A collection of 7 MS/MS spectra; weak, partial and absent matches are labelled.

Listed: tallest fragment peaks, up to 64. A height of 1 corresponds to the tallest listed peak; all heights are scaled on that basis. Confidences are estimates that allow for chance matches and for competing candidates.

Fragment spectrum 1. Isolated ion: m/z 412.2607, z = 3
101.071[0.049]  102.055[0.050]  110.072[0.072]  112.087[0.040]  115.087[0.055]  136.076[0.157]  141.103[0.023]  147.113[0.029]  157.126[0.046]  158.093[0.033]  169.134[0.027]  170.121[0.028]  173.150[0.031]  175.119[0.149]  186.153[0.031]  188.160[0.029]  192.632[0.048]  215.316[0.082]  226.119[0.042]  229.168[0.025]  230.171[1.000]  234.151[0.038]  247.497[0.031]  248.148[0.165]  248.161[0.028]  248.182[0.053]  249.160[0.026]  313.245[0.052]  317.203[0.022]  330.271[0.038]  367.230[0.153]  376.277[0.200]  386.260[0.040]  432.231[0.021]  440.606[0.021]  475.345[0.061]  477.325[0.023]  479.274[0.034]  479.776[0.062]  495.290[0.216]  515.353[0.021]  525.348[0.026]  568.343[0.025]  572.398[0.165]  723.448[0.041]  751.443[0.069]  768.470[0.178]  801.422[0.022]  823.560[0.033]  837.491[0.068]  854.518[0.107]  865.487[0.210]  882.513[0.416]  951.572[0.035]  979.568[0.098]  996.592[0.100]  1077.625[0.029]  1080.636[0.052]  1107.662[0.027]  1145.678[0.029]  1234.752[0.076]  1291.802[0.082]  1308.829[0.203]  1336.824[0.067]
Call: (tmt)-HQPAPVK(tmt) (probable)
Share of listed intensity explained: 38%
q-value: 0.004
Taxon: Homo sapiens
Precursor neutral mass: 1233.760 Da
Fragment assignments:
230.171 → tag ion
495.290 → b2
376.277 → y1
248.148 → b2²⁺
572.398 → y3
367.230 → b1
110.072 → imm. H
475.345 → y2
101.071 → imm. Q

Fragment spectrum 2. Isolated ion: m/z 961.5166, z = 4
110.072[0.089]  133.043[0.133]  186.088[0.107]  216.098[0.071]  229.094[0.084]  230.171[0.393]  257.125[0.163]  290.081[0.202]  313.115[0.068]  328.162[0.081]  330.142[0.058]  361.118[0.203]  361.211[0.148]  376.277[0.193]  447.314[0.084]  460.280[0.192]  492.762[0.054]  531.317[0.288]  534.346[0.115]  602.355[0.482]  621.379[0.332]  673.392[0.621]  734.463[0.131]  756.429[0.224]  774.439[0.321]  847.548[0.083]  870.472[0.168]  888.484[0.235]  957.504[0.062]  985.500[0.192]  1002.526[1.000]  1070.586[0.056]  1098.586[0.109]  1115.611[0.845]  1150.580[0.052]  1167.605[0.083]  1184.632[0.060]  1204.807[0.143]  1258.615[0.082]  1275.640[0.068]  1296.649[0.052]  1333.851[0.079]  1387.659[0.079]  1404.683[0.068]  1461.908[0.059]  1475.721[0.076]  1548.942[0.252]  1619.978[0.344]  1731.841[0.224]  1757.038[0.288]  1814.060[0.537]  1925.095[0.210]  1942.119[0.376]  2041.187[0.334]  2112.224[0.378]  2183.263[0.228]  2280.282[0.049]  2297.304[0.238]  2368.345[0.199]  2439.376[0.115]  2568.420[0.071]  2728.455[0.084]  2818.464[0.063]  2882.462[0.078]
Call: (tmt)-MVAAATNNLC(cam)EAANAAVQGHASQEK(tmt)LISSAK(tmt) (confident)
Share of listed intensity explained: 95%
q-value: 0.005
Taxon: Homo sapiens
Precursor neutral mass: 3842.037 Da
Fragment assignments:
1002.526 → b8
1115.611 → b9
673.392 → b5
1814.060 → y13
602.355 → b4
230.171 → tag ion
2112.224 → y16
1942.119 → y14
1619.978 → y11
2041.187 → y15
621.379 → y4
774.439 → b6
531.317 → b3
1757.038 → y12
1548.942 → y10
2297.304 → y18
888.484 → b7
2183.263 → y17
756.429 → b6-H2O
1731.841 → b15
1925.095 → y14-NH3
361.118 → internal-C(cam)EA
290.081 → internal-C(cam)E
2368.345 → y19
376.277 → y1
460.280 → b2
985.500 → b8-NH3
870.472 → b7-H2O
257.125 → internal-AAN
361.211 → b1
1204.807 → y7
133.043 → imm. C(cam)
734.463 → y5
534.346 → y3
2439.376 → y20
1098.586 → b9-NH3
186.088 → internal-AN
110.072 → imm. H
2728.455 → y22
447.314 → y2
229.094 → internal-NN
847.548 → y6
1258.615 → b10-NH3
328.162 → internal-AANA
1387.659 → b11-NH3
1333.851 → y8
1475.721 → b12
2568.420 → y21
216.098 → internal-TN
1404.683 → b11
1275.640 → b10
1461.908 → y9
330.142 → internal-TNN
2280.282 → y18-NH3

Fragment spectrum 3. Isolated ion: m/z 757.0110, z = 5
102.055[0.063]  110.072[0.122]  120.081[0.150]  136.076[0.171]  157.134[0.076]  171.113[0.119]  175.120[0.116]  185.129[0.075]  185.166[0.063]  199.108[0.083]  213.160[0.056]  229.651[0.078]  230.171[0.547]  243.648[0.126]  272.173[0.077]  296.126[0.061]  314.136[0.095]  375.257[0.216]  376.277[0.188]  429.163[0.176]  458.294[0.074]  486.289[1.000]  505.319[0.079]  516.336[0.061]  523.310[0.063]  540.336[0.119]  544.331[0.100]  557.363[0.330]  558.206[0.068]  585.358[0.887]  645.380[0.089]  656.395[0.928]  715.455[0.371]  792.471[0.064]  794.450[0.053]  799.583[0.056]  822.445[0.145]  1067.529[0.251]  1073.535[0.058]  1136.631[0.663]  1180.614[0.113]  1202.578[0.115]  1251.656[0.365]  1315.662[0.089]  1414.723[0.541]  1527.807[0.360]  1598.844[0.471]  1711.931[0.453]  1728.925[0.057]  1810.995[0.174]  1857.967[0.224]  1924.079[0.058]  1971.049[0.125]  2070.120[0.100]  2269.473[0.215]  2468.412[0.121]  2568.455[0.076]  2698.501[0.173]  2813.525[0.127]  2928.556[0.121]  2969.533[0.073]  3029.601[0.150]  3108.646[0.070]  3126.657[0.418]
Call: (tmt)-QQVAPTDDETGK(tmt)ELVLALYDYQEK(tmt)SPR (confident)
Share of listed intensity explained: 72%
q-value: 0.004
Taxon: Homo sapiens
Precursor neutral mass: 3780.019 Da
Fragment assignments:
486.289 → b2
656.395 → b4
585.358 → b3
1136.631 → y7
230.171 → tag ion
1414.723 → y9
1598.844 → y11
1711.931 → y12
1251.656 → y8
1527.807 → y10
557.363 → a3
1067.529 → b8-NH3
1857.967 → b13
429.163 → internal-PTDD
1810.995 → y13
136.076 → imm. Y
1971.049 → b14
171.113 → internal-VA
175.120 → y1
544.331 → internal-GK(tmt)E
2070.120 → b15
314.136 → internal-PTD
645.380 → internal-ETGK(tmt)
199.108 → internal-PT
272.173 → y2
2568.455 → y18
157.134 → internal-LA-CO
185.129 → internal-LA
458.294 → a2
3108.646 → y23-NH3
558.206 → internal-PTDDE
102.055 → imm. E
185.166 → internal-LV-CO
516.336 → internal-TGK(tmt)
296.126 → internal-PTD-H2O
1924.079 → y14
1728.925 → b12
213.160 → internal-LV

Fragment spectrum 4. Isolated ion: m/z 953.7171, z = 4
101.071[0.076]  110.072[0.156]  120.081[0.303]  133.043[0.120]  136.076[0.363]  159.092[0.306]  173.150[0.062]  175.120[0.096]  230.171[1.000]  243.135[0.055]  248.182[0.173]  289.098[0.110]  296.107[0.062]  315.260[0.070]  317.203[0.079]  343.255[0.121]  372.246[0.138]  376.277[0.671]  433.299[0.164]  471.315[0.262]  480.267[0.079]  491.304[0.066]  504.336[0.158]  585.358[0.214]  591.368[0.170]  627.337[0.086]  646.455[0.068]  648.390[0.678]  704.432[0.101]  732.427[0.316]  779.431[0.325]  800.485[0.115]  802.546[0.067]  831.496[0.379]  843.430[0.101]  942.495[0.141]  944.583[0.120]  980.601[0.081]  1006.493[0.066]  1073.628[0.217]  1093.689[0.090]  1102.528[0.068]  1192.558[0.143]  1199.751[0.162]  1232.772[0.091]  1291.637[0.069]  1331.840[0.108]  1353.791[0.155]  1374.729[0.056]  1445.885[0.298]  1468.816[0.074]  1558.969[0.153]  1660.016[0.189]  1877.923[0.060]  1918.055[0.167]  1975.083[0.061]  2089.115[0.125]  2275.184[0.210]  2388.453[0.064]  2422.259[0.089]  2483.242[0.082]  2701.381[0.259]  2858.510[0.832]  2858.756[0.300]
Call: (tmt)-IQNFVLEWDEGK(tmt)GNGEFC(cam)QC(cam)YMGSQK(tmt) (confident)
Share of listed intensity explained: 60%
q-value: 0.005
Taxon: Homo sapiens
Precursor neutral mass: 3810.839 Da
Fragment assignments:
230.171 → tag ion
648.390 → y4
376.277 → y1
831.496 → b5
136.076 → imm. Y
779.431 → y5
732.427 → b4
159.092 → imm. W
120.081 → imm. F
471.315 → b2
1073.628 → b7
585.358 → b3
2275.184 → b16
591.368 → y3
1918.055 → b12
504.336 → y2
942.495 → y6
2089.115 → b14
343.255 → b1
133.043 → imm. C(cam)
944.583 → b6
289.098 → internal-C(cam)Q
704.432 → a4
2422.259 → b17
101.071 → imm. Q
315.260 → a1
1291.637 → b18²⁺
1102.528 → y7
1975.083 → b13
1374.729 → b9
243.135 → internal-LE

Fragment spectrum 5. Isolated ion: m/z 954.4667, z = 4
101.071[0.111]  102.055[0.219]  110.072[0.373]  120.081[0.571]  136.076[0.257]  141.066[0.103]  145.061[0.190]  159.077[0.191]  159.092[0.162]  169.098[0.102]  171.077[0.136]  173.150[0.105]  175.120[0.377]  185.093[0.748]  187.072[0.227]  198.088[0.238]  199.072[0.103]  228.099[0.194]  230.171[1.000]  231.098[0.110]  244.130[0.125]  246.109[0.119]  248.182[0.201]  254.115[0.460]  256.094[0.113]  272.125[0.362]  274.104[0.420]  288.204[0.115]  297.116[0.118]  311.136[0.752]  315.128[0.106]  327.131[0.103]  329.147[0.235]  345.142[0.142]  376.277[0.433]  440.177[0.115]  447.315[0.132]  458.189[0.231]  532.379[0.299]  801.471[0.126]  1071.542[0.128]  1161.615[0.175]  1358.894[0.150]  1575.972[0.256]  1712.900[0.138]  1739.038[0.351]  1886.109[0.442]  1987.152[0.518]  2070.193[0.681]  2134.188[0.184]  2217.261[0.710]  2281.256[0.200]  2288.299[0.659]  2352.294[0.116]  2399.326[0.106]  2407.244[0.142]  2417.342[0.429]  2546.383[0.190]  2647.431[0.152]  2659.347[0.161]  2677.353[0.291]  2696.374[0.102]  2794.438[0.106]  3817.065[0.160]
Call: (ac)-AASGESGTSGGGGSTEEAFM(ox)TFYSEVK(tmt)QIEK(tmt)R (possible)
Precursor neutral mass: 3813.838 Da
Fragment assignments:
230.171 → tag ion
311.136 → b4-H2O
185.093 → b2
120.081 → imm. F
254.115 → b3-H2O
274.104 → internal-SGE
175.120 → y1
272.125 → b3
532.379 → y2
136.076 → imm. Y
329.147 → b4
458.189 → b5
102.055 → imm. E
228.099 → internal-SGT-H2O
1358.894 → y7
345.142 → internal-ASGE
244.130 → a3
246.109 → internal-SGT
440.177 → b5-H2O
256.094 → internal-SGE-H2O
101.071 → imm. Q

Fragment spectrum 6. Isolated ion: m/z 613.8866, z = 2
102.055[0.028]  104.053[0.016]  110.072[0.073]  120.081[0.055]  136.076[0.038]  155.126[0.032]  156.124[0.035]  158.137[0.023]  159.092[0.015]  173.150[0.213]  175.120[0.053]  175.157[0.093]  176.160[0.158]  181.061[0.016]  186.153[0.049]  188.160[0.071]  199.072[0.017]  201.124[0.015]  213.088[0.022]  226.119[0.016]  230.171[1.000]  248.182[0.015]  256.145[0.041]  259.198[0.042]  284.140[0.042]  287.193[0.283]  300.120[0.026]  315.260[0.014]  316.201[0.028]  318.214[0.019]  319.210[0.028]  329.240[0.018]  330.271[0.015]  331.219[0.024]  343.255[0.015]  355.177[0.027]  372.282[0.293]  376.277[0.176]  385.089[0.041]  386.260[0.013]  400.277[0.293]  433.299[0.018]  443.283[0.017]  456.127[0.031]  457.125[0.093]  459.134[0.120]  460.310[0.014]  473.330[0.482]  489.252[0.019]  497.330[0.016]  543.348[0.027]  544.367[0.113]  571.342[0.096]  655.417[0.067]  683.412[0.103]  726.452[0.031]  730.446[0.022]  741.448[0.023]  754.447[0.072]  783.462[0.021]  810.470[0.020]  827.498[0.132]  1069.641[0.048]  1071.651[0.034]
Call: (tmt)-GLPWAPK(tmt) (confident)
Share of listed intensity explained: 64%
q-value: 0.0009
Precursor neutral mass: 1225.759 Da
Fragment assignments:
230.171 → tag ion
473.330 → y2
400.277 → b2
372.282 → a2
287.193 → b1
376.277 → y1
827.498 → y5
544.367 → y3
683.412 → b4
754.447 → b5
655.417 → a4
284.140 → internal-PW
259.198 → a1
256.145 → internal-PW-CO
726.452 → a5
355.177 → internal-PWA
730.446 → y4
810.470 → y5-NH3
497.330 → b3
159.092 → imm. W

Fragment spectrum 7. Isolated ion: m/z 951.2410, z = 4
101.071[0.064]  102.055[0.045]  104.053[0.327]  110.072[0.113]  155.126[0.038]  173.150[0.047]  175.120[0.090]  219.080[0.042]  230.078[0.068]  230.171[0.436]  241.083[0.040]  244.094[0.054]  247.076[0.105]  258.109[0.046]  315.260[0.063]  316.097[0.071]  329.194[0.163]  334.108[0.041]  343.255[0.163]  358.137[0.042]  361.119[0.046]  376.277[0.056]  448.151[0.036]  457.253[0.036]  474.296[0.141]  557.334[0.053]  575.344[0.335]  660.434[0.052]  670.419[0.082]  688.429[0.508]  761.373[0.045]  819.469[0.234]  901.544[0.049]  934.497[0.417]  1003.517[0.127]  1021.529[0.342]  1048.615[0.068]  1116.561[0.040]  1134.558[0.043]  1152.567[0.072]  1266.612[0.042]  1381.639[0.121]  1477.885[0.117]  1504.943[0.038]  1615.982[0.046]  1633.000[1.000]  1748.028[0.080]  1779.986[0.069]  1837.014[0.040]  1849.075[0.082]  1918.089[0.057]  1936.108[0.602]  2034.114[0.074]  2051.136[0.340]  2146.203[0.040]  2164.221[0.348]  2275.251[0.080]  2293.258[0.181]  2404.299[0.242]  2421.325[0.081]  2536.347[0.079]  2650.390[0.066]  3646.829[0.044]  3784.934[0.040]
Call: (tmt)-LMTIMDSMNDQELDSTDGAK(tmt)VFSK(tmt)QPGR (confident)
Share of listed intensity explained: 92%
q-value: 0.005
Taxon: Homo sapiens
Precursor neutral mass: 3800.935 Da
Fragment assignments:
1633.000 → y11
1936.108 → y14
688.429 → b4
230.171 → tag ion
934.497 → b6
2164.221 → y16
1021.529 → b7
2051.136 → y15
575.344 → b3
104.053 → imm. M
2404.299 → y18-NH3
819.469 → b5
2293.258 → y17
329.194 → y3
343.255 → b1
474.296 → b2
1003.517 → b7-H2O
1381.639 → b10
247.076 → internal-MD
175.120 → y1
1849.075 → y13
670.419 → b4-H2O
2421.325 → y18
1748.028 → y12
2275.251 → y17-H2O
2536.347 → y19
2034.114 → y15-NH3
1152.567 → b8
316.097 → internal-MDS-H2O
230.078 → internal-ND
1048.615 → y7
2650.390 → y20
101.071 → imm. Q
315.260 → a1
1918.089 → y14-H2O
244.094 → internal-DQ
557.334 → b3-H2O
660.434 → a4
901.544 → y6
361.119 → internal-MND
258.109 → internal-QE
1615.982 → y11-NH3
102.055 → imm. E
1134.558 → b8-H2O
1266.612 → b9
219.080 → internal-SM
358.137 → internal-NDQ
334.108 → internal-MDS
2146.203 → y16-H2O
1504.943 → y9
457.253 → y4
448.151 → internal-DSMN

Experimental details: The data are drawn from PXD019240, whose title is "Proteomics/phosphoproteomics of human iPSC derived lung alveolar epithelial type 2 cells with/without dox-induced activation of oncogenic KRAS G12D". The sample was obtained from Homo sapiens. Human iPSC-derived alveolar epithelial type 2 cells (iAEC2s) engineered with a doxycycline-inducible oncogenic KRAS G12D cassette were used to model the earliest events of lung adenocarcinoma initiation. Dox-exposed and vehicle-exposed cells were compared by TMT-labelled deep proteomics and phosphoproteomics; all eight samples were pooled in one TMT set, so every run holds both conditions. The digestion used trypsin. These spectra were measured on Q Exactive HF-X. The software merged each recognised isotope cluster into one peak at charge 1.